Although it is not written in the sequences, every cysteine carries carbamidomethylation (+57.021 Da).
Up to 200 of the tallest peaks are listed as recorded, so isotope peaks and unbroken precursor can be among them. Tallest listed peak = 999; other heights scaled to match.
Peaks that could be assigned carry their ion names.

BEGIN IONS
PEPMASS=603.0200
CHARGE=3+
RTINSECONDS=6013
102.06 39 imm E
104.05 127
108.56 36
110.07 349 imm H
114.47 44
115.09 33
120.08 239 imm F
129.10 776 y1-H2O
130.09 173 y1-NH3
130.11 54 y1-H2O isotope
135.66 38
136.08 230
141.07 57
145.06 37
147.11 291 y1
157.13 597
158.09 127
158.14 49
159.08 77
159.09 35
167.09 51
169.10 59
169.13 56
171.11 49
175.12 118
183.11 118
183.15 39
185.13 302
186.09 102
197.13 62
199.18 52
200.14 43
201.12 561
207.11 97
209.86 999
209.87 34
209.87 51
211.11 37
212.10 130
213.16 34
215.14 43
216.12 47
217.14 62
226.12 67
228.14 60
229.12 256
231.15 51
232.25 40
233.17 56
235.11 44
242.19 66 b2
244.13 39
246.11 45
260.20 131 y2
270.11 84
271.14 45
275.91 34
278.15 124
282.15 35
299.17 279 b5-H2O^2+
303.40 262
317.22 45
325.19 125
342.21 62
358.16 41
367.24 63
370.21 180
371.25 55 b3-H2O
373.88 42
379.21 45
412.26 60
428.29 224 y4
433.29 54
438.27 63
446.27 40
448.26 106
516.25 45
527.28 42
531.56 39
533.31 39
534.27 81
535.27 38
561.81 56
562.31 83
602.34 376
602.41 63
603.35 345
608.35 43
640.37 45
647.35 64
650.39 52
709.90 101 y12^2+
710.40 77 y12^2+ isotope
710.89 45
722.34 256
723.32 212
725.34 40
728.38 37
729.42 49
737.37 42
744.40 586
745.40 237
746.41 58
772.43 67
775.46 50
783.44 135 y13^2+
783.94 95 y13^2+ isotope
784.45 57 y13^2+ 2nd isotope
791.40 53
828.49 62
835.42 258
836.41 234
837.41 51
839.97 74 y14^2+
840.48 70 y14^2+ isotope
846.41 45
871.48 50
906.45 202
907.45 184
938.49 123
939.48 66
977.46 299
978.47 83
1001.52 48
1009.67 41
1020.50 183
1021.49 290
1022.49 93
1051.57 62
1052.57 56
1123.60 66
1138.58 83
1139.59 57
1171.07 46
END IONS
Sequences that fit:
#1 KLFPERLPNFHPALK [90%]
Modified residues: none | Calculated monoisotopic mass: 1806.0305 Da | Share of listed intensity explained: 21% | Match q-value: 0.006 | From protein: RH49330p (Sccpdh2, Q9VG81) | Residues: 211-225 | Neutral mass: 1806.038 Da | Residues the ladder does not order: P4-H11, P12-A13
Looks chimeric with: LDTSKLNVNGGAIALGHPLGASGSR/4 at m/z 602.08, with y1 (175.12), b2 (229.12), y6 (534.27), y7 (647.35), y8 (744.40), b7 (772.43), y10 (938.49), y11 (1051.57)

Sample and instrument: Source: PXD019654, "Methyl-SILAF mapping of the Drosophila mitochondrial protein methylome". The biological material was derived from Drosophila melanogaster. Digestion: trypsin. Precursors were fragmented using HCD.